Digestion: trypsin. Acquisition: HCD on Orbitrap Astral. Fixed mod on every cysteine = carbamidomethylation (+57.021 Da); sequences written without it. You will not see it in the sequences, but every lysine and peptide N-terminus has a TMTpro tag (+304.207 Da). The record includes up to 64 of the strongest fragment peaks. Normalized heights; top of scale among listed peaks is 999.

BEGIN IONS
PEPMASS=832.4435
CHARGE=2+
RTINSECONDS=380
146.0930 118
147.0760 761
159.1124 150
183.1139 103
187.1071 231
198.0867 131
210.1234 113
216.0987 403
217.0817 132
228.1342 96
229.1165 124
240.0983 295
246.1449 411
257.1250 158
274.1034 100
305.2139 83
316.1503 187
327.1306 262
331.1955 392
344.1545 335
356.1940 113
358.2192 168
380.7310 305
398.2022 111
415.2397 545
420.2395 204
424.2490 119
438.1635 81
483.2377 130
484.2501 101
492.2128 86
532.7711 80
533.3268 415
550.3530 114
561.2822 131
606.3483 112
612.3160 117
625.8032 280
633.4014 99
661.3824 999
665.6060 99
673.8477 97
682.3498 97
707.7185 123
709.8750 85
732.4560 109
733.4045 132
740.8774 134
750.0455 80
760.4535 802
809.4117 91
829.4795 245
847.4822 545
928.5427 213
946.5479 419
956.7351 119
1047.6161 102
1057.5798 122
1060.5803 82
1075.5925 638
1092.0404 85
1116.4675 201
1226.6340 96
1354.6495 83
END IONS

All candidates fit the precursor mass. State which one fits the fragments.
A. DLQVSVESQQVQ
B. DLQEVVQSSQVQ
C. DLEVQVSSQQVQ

A (DLQVSVESQQVQ). For the b and y ions, the match counts are 9 for A, 5 for B and 5 for C.

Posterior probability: 99%
Assigned peaks: y1 at 147.0760, int(VS-CO) at 159.1124, int(VS) at 187.1071, int(SQ-H2O) at 198.0867, int(SQ) at 216.0987, int(ES) at 217.0817, y2-H2O at 228.1342, y2-NH3 at 229.1165, y2 at 246.1449, int(QQ) at 257.1250, intact tag at 305.2139, int(SVE) at 316.1503, int(SQQ) at 344.1545, y3-H2O at 356.1940, b1 at 420.2395, y4-H2O at 484.2501, b2 at 533.3268, b3 at 661.3824, a4 at 732.4560, b4 at 760.4535, b5-H2O at 829.4795, b5 at 847.4822, b6-H2O at 928.5427, b6 at 946.5479, b7-H2O at 1057.5798, b7 at 1075.5925, y11-H2O at 1226.6340